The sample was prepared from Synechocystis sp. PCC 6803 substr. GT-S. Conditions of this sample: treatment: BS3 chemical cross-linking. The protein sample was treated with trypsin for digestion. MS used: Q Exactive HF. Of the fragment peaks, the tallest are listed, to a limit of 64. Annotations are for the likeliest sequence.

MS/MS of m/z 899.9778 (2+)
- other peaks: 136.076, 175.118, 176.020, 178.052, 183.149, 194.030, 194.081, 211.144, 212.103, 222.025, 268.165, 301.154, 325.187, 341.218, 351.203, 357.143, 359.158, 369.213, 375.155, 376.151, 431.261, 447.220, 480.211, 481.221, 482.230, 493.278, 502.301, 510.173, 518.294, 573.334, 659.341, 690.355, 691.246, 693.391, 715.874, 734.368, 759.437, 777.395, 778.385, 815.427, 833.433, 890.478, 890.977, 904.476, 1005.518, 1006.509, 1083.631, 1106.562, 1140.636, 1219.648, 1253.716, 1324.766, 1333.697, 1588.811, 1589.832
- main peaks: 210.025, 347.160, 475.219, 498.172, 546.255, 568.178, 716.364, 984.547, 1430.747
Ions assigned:
| m/z | ion |
|---|---|
| 175.118 | y1 |
| 183.149 | a2 |
| 211.144 | b2 |
| 268.165 | b3 |
| 325.187 | internal PNL |
| 341.218 | a4 |
| 351.203 | b4-H2O |
| 369.213 | b4 |
| 518.294 | y4 |
| 693.391 | b7 |
| 715.874 | y13 2+ |
| 716.364 | y6-H2O |
| 734.368 | y6 |
| 815.427 | y7-H2O |
| 833.433 | y7 |
| 890.977 | precursor-H2O 2+ |
| 904.476 | y8 |
| 1005.518 | y9 |
| 1106.562 | y10 |
| 1219.648 | y11 |
| 1333.697 | y12 |
| 1430.747 | y13 |
| 1588.811 | y15 |
ID: PLGTPNLTTAVTDTIER
ID confidence: 0.99
Close rivals: none
Formula: C77H131N21O28
Calculated monoisotopic mass: 1797.9472 Da
Share of listed intensity explained: 26%
Bonds covered: 12 of 16
Species: Synechocystis sp.
Order not fixed by the main ion series: P1-L2, T12-D13, T14-E16